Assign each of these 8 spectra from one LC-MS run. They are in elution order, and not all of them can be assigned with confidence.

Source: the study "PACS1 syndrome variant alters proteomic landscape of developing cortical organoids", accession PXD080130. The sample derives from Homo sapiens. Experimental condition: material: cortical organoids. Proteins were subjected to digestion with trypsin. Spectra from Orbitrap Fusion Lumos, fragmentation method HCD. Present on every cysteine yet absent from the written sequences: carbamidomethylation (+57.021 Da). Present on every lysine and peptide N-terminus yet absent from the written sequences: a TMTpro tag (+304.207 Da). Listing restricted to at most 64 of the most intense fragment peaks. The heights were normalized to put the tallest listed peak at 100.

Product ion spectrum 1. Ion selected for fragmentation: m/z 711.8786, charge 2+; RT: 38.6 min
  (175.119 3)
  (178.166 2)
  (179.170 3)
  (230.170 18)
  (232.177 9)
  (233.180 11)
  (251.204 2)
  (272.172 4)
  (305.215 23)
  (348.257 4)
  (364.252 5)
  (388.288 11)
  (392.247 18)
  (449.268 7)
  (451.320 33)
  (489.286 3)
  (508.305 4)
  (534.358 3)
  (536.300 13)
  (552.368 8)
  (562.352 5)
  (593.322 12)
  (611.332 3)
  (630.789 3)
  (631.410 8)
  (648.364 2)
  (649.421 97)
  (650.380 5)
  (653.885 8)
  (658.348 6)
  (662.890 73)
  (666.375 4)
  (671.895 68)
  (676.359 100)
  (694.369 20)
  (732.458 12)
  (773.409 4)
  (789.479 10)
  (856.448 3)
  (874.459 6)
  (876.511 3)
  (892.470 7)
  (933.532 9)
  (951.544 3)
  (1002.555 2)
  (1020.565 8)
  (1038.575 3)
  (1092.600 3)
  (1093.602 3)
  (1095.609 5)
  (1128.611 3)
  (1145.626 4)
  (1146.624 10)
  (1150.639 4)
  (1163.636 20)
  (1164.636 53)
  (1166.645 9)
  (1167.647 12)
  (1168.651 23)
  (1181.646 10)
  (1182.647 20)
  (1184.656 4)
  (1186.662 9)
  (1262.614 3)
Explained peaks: b5-H3PO4 676.36; y3 649.42; p-H3PO4^2+ 662.89; y1 451.32; whole tag 305.22; b1 392.25; b3 536.30; y4-H3PO4 732.46; b4 593.32; y5-H3PO4 789.48; y7-H3PO4 933.53; y2 552.37; y3-H2O 631.41; b2 449.27; b7-H3PO4 874.46; a1 364.25; a3 508.31; b6-H3PO4 773.41; y6-H3PO4 876.51; y2-H2O 534.36
Best hit: SGSGT[Phospho]PTK - confident, 99%
Observed mass: 1421.743 Da

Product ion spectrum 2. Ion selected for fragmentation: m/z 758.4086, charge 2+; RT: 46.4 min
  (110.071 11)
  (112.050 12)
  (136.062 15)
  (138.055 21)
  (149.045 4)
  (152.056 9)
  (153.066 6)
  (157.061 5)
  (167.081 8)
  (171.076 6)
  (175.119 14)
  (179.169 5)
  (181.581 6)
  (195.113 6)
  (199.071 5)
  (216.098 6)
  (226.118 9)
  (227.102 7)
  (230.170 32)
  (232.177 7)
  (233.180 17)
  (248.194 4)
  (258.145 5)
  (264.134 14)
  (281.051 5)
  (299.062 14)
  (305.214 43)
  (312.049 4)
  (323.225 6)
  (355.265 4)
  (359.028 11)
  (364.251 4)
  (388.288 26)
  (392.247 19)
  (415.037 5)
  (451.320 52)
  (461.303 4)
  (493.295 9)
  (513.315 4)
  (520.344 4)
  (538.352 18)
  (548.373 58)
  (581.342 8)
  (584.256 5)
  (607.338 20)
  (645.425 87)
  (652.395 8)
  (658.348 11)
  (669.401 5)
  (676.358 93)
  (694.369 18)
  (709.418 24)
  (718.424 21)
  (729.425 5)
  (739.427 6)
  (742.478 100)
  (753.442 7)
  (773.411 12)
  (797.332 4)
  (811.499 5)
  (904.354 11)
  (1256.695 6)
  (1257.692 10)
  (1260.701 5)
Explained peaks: y4 742.48; b4-H3PO4 676.36; y3 645.43; y2 548.37; y1 451.32; whole tag 305.21; p-H3PO4^2+ 709.42; b3 607.34; b1 392.25; b5-H3PO4 773.41; b2 493.30; int. PP 195.11; int. TN 216.10; y5-H3PO4 811.50; a1 364.25
Best hit: STNS[Phospho]PPPK - confident, 99%
Observed mass: 1514.803 Da

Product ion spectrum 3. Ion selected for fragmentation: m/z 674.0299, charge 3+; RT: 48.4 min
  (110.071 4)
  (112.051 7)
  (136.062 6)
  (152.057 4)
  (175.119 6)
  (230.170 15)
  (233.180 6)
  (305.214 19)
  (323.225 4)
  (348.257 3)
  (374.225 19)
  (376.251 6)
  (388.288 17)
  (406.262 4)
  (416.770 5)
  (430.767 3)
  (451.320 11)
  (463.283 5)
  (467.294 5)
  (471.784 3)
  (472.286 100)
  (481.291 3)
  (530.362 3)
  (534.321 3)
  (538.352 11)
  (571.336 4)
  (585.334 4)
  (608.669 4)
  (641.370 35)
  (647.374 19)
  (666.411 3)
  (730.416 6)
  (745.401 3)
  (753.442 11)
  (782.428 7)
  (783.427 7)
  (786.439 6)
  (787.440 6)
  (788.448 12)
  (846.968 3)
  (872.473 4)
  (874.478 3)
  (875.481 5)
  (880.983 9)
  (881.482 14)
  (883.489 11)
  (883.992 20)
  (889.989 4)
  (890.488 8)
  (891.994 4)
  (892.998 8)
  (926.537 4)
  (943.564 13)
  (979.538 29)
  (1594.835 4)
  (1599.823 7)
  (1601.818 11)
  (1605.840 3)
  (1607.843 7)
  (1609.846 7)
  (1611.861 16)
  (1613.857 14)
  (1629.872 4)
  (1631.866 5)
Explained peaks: b7-H3PO4^2+ 472.29; p-H3PO4^3+ 641.37; y6 979.54; whole tag 305.21; b5^2+ 374.23; b7-H3PO4 943.56; y4 753.44; y2 538.35; y1 451.32; b1 376.25; b5-NH3 730.42; b2 463.28; b9-H3PO4^2+ 585.33; y3 666.41; b3 534.32; b6^2+ 430.77; a1 348.26
Best hit: ASAGRLT[Phospho]PESQSK - confident, 99%
Observed mass: 2019.068 Da

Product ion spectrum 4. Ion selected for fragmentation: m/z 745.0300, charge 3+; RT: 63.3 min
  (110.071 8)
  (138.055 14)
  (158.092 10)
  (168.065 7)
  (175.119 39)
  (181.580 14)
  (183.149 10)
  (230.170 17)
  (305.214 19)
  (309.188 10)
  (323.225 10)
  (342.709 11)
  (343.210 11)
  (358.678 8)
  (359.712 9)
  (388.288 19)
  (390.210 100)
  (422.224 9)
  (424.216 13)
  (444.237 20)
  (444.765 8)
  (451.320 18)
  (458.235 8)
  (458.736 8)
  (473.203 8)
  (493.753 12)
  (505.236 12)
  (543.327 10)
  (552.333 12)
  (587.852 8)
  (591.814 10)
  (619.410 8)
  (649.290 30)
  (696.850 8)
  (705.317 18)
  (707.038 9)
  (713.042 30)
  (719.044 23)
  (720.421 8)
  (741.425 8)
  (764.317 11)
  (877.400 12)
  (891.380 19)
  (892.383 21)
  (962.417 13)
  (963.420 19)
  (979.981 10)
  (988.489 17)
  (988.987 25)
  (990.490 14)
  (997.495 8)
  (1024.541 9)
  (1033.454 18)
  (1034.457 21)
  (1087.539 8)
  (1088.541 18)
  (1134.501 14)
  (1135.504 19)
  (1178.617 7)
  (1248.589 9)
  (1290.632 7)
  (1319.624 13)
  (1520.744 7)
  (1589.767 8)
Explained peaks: y4 390.21; y1 175.12; y9 13C 892.38; y11 13C 1034.46; y9 891.38; y12 13C 1135.50; whole tag 305.21; y7 705.32; y11 1033.45; y12 1134.50; y10 962.42; b6^2+ 493.75; y5 505.24; y1-NH3 158.09; b8-H2O^2+ 591.81; b3-H3PO4^2+ 309.19; b4-H3PO4^2+ 359.71; b5^2+ 13C 458.74; b6-H3PO4^2+ 444.77; b5^2+ 458.24; y10-NH3^2+ 473.20
Best hit: SRS[Phospho]TVALTAAGEAEDGTGR - possible, 55%; or S[Phospho]RSTVALTAAGEAEDGTGR - possible, 40%
Too few site-determining ions to place the modification firmly.
Observed mass: 2232.068 Da

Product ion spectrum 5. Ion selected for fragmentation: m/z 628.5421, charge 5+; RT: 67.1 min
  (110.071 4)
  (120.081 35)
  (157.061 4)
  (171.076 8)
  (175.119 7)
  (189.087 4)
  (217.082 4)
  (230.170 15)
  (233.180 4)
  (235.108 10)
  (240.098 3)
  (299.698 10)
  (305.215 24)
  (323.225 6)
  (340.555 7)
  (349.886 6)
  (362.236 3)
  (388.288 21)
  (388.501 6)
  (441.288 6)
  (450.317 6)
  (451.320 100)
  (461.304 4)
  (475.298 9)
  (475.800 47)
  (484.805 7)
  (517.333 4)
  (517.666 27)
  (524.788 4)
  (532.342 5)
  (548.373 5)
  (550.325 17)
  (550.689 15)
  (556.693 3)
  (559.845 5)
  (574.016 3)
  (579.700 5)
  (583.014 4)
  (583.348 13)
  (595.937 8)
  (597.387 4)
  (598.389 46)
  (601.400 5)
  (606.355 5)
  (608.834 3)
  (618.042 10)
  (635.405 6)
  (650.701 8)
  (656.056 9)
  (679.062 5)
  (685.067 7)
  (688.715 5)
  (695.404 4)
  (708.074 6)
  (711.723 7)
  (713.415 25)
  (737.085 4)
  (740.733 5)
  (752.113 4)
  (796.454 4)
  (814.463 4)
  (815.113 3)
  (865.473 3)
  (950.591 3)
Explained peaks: y1 451.32; b4-H3PO4^2+ 475.80; y2 598.39; Imm-F 120.08; y3 713.42; whole tag 305.22; b7^3+ 550.33; b8^3+ 583.35; y2^2+ 299.70; int. ST-H2O 171.08; b10^3+ 650.70; b3^2+ 441.29; b12^3+ 688.72; int. PAK 601.40; b6-H3PO4^2+ 559.85; int. TD 217.08; y4 814.46; b4^2+ 524.79; y4-H2O 796.45; y3-H2O 695.40; int. ST 189.09; b6^2+ 608.83; b4-H3PO4 950.59; b1 362.24
Best hit: GSKS[Phospho]PAKVSDGGSSSTDFK - probable, 95%
Observed mass: 3137.674 Da

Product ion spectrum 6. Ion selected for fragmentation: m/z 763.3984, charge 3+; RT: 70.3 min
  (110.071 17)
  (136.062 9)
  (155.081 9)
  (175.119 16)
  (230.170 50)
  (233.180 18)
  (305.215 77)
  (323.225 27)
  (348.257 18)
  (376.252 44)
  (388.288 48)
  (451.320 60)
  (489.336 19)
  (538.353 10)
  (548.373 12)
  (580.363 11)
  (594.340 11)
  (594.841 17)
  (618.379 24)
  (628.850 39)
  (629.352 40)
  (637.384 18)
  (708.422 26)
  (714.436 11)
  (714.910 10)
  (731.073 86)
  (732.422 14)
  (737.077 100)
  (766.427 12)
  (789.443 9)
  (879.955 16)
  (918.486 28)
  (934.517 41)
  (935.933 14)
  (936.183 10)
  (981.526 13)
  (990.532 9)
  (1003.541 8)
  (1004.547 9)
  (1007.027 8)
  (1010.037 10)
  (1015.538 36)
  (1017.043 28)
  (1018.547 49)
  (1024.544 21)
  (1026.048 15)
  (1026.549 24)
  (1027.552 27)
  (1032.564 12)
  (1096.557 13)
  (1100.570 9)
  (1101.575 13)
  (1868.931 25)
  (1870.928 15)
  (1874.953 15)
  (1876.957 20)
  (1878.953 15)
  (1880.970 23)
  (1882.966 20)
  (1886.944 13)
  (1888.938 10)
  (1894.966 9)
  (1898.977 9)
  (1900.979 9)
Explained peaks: whole tag 305.22; y1 451.32; b1 376.25; y6 934.52; b9-H3PO4^2+ 13C 629.35; b9-H3PO4^2+ 628.85; b6 918.49; y4 708.42; b3 618.38; b2 489.34; y3 637.38; a1 348.26; b4 732.42; b8^2+ 594.34; y2 580.36; b5 789.44; y7-H3PO4 13C 1004.55; y7-H3PO4 1003.54
Best hit: ALENGELRS[Phospho]PEAGEK - confident, 99%
Observed mass: 2287.173 Da

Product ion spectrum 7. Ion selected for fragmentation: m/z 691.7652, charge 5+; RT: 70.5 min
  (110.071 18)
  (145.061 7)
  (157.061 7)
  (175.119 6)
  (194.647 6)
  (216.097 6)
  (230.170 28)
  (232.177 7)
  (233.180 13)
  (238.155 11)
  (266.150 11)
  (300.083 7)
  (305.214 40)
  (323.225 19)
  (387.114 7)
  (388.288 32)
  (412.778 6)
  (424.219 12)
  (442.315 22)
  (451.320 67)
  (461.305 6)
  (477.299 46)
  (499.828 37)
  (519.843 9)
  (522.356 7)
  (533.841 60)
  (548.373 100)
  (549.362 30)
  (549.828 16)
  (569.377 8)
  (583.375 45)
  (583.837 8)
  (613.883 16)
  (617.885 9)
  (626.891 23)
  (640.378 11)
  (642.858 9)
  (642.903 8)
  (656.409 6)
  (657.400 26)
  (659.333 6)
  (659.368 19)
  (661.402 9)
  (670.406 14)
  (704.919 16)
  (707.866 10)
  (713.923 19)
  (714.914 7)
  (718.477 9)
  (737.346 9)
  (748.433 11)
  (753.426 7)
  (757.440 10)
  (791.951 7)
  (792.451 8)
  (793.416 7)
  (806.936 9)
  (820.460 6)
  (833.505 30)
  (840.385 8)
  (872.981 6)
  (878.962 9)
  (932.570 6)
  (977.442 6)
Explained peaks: y1 451.32; b4^2+ 533.84; b3^2+ 477.30; b5^2+ 583.38; whole tag 305.21; y3^2+ 499.83; y4^2+ 549.36; y6^2+ 657.40; b6^2+ 626.89; y2^2+ 442.32; b8^2+ 713.92; b8-H2O^2+ 704.92; y5^2+ 613.88; b7^2+ 670.41; b9-H2O^2+ 748.43; b9^2+ 757.44; b6-H2O^2+ 617.89; b7-H2O^2+ 661.40; y11-H3PO4^2+ 878.96; y9-H3PO4^2+ 806.94; b10-H2O^2+ 13C 792.45; b10-H2O^2+ 791.95; y7^2+ 714.91; int. SG 145.06; b11-H2O^2+ 820.46; b12^2+ 872.98; b2^2+ 412.78
Best hit: SKELVSSSSSGSDS[Phospho]DSEVDKK - possible, 55%; or SKELVSSS[Phospho]SSGSDSDSEVDKK - unlikely, 10%; or SKELVSSSS[Phospho]SGSDSDSEVDKK - unlikely, 10%; or SKELVSSSSS[Phospho]GSDSDSEVDKK - unlikely, 10%
Too few site-determining ions to place the modification firmly.
Observed mass: 3453.790 Da

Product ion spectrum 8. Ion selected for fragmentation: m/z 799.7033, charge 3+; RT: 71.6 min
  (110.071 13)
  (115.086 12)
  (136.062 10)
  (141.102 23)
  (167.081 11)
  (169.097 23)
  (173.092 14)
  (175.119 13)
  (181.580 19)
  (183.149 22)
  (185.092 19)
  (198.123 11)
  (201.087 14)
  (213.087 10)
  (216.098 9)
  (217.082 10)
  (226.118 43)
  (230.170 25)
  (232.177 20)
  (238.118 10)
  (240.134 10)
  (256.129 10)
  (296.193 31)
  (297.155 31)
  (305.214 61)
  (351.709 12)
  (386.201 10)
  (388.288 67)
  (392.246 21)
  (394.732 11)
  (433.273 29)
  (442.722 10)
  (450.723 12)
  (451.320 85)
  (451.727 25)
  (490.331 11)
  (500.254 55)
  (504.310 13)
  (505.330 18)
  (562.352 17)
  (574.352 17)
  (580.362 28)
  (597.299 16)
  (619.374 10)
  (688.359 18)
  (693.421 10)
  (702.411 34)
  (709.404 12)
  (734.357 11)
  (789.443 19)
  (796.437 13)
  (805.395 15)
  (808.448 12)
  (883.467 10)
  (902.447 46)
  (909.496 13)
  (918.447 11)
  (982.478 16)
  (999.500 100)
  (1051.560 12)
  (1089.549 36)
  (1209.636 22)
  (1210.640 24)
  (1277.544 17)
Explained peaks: y1 451.32; whole tag 305.21; b1 433.27; b4-H3PO4 688.36; b9-H3PO4 1277.54; y2-NH3 562.35; y5 909.50; b2 504.31; y4 808.45; b6-H3PO4 918.45; y3 693.42
Best hit: QAS[Phospho]DTEEDDITDNQK - likely, 80%; or QASDT[Phospho]EEDDITDNQK - unlikely, 15%
Too few site-determining ions to place the modification firmly.
Observed mass: 2396.088 Da